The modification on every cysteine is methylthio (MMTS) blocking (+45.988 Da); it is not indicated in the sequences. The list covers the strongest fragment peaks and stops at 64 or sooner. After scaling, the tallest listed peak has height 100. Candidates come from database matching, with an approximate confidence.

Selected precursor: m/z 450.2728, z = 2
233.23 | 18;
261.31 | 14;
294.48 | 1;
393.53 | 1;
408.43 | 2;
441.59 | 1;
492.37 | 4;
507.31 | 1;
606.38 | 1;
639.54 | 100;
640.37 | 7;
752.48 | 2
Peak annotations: 492.37: y4+ | 639.54: y5+ +F | 752.48: y6+ +L | 261.31: b2+ +FL | 408.43: b3+ +F | 233.23: a2+ | 640.37: y5+ 13C
Candidates, best first:
1) FLFVVFK, 99%
Modified residues: none
Calculated monoisotopic mass: 898.5317 Da
Bonds covered: 3 of 6
Protein: Uncharacterized protein (BEMITA_LOCUS6448, A0A9P0AC22)
Protein positions: 168-174
Organism: Bemisia tabaci
Residues the ladder does not order: V4-K7

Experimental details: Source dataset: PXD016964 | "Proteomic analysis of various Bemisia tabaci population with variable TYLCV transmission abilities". Sample organism: Bemisia tabaci. Sample conditions: material: whole adult insects; medium: cotton seedlings. Proteolysis was carried out with trypsin. What were the spectra measured on? LTQ Orbitrap Velos. MS2 resolution: low (0.5 m/z tolerance).